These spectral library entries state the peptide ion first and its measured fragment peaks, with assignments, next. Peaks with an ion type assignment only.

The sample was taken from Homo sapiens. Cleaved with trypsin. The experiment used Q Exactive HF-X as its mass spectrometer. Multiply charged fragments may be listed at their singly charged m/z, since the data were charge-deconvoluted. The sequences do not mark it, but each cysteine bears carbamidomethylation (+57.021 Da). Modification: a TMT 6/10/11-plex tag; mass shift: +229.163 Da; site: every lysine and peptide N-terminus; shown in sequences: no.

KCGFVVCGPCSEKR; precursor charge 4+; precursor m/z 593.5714
120.081 13 imm. F
133.043 12 imm. C(cam)
175.119 37 y_1
230.171 100 intact tag
365.129 9 CGF internal
532.379 25 y_2
559.435 13 a_1
719.465 9 a_2
804.482 16 b_3
923.556 41 a_4
951.550 55 b_4
1022.625 28 a_5
1050.619 59 b_5
1062.557 16 y_7
1149.688 31 b_6
1281.725 9 a_7
1309.718 12 b_7
ID confidence: confident, 99%

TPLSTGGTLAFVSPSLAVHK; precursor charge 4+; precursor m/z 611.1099
110.072 26 imm. H
120.081 45 imm. F
185.093 16 SP internal
191.118 15 AF-CO internal
201.124 15 LS internal
219.113 22 AF internal
219.150 15 FV-CO internal
230.171 47 intact tag
247.145 8 FV internal
280.167 11 PLS-H2O internal
298.177 12 PLS internal
331.219 32 b_1
369.215 18 PSLA internal
376.277 55 y_1
456.247 9 PLSTG internal
513.336 100 y_2
541.356 36 b_3
628.389 27 b_4
683.442 42 y_4
729.437 15 b_5
768.447 20 b_6-H2O
786.458 11 b_6
796.527 15 y_5
843.480 23 b_7
883.559 15 y_6
916.533 8 a_8
926.517 36 b_8-H2O
944.528 29 b_8
980.612 67 y_7
1067.645 48 y_8
1166.713 10 y_9
1313.782 7 y_10
ID confidence: confident, 99%

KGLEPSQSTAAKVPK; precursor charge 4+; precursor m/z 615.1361
230.171 42 intact tag
376.277 11 y_1
473.330 29 y_2
572.399 4 y_3
729.540 11 a_3
757.535 8 b_3
858.583 14 a_4
886.578 28 b_4
1070.664 4 b_6
1285.756 4 b_8
1474.902 4 y_10
1571.959 11 y_11
1886.135 9 b_12
1985.205 4 b_13
2457.520 100 precursor
ID confidence: confident, 99%

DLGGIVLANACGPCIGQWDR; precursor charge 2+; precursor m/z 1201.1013
112.087 5 imm. R-NH3
158.093 7 y_1-NH3
175.120 69 y_1
230.171 43 intact tag
258.092 5 PC internal
273.120 6 y_2-NH3
290.147 6 y_2
315.113 8 CGP internal
345.198 100 b_1
430.288 21 a_2
458.283 27 b_2
459.201 5 y_3-NH3
476.227 6 y_3
515.305 24 b_3
544.331 7 a_4
572.326 75 b_4
657.416 47 a_5
661.308 16 y_5
685.411 76 b_5
756.485 8 a_6
774.393 5 y_6
784.480 63 b_6
897.564 34 b_7
968.602 16 b_8
1031.477 9 y_8
1082.644 14 b_9
1088.499 15 y_9
1153.683 11 b_10
1248.528 11 y_10
1319.565 12 y_11
1433.608 16 y_12
1504.646 25 y_13
1617.730 21 y_14
1716.798 15 y_15
1943.927 10 y_18
2057.011 7 y_19
2401.204 50 precursor
ID confidence: confident, 99%